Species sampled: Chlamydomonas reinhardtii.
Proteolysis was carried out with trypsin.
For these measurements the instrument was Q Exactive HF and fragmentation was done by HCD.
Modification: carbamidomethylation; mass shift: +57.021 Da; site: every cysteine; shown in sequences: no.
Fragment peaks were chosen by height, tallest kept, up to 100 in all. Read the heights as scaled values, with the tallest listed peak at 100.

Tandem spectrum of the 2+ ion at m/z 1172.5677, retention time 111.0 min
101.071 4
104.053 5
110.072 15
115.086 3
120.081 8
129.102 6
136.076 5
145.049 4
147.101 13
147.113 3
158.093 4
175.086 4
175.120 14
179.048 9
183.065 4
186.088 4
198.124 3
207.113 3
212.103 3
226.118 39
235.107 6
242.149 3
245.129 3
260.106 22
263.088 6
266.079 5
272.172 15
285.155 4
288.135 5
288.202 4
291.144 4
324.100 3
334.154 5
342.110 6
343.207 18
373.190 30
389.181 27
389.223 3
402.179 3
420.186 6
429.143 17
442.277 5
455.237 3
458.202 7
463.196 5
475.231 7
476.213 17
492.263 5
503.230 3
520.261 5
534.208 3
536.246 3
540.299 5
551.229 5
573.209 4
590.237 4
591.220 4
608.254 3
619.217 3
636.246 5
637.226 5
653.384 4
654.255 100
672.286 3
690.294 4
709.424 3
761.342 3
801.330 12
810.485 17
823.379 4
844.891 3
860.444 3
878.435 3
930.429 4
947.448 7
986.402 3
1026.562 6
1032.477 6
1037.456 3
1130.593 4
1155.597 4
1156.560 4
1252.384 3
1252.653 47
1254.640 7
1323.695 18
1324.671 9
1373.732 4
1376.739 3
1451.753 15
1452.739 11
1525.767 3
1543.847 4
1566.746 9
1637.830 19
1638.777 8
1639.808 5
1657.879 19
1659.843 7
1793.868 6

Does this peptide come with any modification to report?
No, none.

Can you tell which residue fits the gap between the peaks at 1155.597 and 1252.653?
The spacing of 97.056 matches proline (P), whose residue mass is 97.053.

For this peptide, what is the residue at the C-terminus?
R, arginine.

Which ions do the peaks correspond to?
175.120 = y1; 272.172 = y2; 343.207 = y3; 442.277 = y4; 709.424 = y7; 810.485 = y8; 1026.562 = y10; 1155.597 = y11; 1252.653 = y12; 1323.695 = y13; 1451.753 = y15; 1566.746 = y16; 1637.830 = y17; 235.107 = b2; 420.186 = b4; 551.229 = b5; 608.254 = b6; 158.093 = y1-NH3; 1376.739 = y14-H2O; 860.444 = y18-NH3²⁺; 288.135 = b3-H2O; 402.179 = b4-H2O; 534.208 = b5-NH3; 590.237 = b6-H2O; 591.220 = b6-NH3; 690.294 = b7-NH3; 761.342 = b8-NH3; 207.113 = a2; 104.053 = immonium M; 120.081 = immonium F

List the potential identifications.
SFANMGVADGAAPETDTGPLVAPR (99%)

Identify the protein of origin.
Cilia- and flagella-associated protein 74 (CFAP74, D4P3R7), residues 797 to 820.

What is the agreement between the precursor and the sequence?
The theoretical value, m/z 1172.5655, yields a relative error of +1.8 ppm.

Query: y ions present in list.
y1, y2, y3, y4, y7, y8, y10, y11, y12, y13, y15, y16 and y17.

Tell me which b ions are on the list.
b2, b4, b5 and b6.